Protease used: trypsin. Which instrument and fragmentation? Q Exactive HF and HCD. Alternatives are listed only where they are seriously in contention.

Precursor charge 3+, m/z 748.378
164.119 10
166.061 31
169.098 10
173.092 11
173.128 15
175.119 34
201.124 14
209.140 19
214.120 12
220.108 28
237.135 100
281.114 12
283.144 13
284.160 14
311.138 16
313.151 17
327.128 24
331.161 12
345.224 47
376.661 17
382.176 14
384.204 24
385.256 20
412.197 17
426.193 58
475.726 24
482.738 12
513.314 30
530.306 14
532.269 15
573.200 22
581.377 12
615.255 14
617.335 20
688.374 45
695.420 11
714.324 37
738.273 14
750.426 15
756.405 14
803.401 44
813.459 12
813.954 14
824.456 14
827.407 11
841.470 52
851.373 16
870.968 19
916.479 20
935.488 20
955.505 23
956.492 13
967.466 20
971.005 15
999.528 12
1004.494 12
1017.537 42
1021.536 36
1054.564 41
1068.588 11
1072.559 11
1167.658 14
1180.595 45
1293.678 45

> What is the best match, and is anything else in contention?
VHFGSADHVLYTLDASGGQLR (secure)

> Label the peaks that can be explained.
175.119 y(1); 209.140 a(2); 237.135 b(2); 384.204 b(3); 426.193 b(8) 2+; 475.726 b(9) 2+; 530.306 y(5); 532.269 b(10) 2+; 617.335 y(6); 688.374 y(7); 714.324 b(7); 756.405 y(14)-H2O 2+; 803.401 y(8); 851.373 b(8); 916.479 y(9); 999.528 y(10)-H2O; 1017.537 y(10); 1180.595 y(11); 1293.678 y(12)

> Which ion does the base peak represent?
m/z 237.135 corresponds to b(2), i.e. the first 2 residues (VH), charge 1+.

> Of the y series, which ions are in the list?
y1, y5, y6, y7, y8, y9, y10, y11 and y12.

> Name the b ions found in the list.
b2, b3, b7, b8, b9 and b10.

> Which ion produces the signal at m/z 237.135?
At m/z 237.135 the ion is b(2), which denotes the first 2 residues (VH), charge 1+.